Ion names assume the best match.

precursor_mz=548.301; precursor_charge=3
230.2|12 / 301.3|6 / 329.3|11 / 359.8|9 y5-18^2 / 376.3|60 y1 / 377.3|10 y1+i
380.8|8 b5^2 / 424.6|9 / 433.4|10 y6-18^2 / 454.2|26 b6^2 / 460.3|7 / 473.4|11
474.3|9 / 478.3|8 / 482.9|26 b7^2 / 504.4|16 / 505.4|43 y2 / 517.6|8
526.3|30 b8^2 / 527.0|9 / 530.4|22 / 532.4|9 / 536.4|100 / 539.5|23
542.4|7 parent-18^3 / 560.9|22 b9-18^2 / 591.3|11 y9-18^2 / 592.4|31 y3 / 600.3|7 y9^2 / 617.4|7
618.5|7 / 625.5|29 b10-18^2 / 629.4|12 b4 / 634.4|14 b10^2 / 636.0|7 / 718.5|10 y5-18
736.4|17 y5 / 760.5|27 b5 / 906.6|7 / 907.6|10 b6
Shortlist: {"[TMT6plex]-TIANMFGSSEK[TMT6plex]": 0.99}
Chemical formula: C66[13C]8H121N15[15N]2O22S | Explained intensity: 59% | Backbone bonds with an ion: 8 of 10 | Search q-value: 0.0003 | Organism: Homo sapiens | Neutral mass: 1641.881 Da | Order taken from the database: T1-I2, A3-N4

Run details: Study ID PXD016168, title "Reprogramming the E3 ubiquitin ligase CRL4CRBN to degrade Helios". The sample derives from Homo sapiens. The study develops small-molecule molecular glues that reprogram the CRL4-CRBN E3 ligase to degrade the Treg transcription factor Helios. Global proteomics in Jurkat cells treated with DMSO (triplicate) or 1 µM of compound ALV1 or ALV2 for 4 hours assesses degradation selectivity, with all conditions multiplexed in one TMT 11-plex pool analysed as 24 fractions. Sample details: run type: fraction series; strain: Jurkat; material: cells; health: T-cell acute lymphoblastic leukemia cell line; time: 4 hours; tmt channels: vehicle (DMSO) x3, ALV1 1 µM, ALV2 1 µM; fraction: 22. Cleavage enzyme: trypsin. Fragmentation by CID; spectra measured on Orbitrap Fusion Lumos. Fragment masses are of low resolution, good to about 0.5 m/z.